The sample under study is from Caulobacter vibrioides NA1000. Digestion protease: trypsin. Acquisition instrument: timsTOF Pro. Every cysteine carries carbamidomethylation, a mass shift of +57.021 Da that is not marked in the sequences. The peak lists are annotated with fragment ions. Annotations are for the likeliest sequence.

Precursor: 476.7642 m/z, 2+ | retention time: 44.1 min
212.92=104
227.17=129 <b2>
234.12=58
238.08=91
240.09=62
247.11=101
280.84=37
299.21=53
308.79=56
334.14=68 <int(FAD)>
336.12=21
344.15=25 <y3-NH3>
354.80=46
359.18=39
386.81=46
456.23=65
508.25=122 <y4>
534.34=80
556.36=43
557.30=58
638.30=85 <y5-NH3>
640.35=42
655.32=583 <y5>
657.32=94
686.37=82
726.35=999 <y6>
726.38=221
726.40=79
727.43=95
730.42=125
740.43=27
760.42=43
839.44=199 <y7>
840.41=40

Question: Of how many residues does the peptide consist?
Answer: Peptide length = 8 residues.

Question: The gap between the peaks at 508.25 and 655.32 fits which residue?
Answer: Peak-to-peak difference 147.07; matches phenylalanine (F), residue mass 147.07.

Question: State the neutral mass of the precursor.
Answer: Neutral mass: 951.514 Da; formula: (m/z − 1.00728) × 2.

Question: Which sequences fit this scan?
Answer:
1. LLAFFADR, almost certain

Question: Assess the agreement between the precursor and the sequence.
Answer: Referenced to the computed m/z of 476.7662, the error is -4.1 ppm.

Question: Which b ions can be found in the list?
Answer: b2.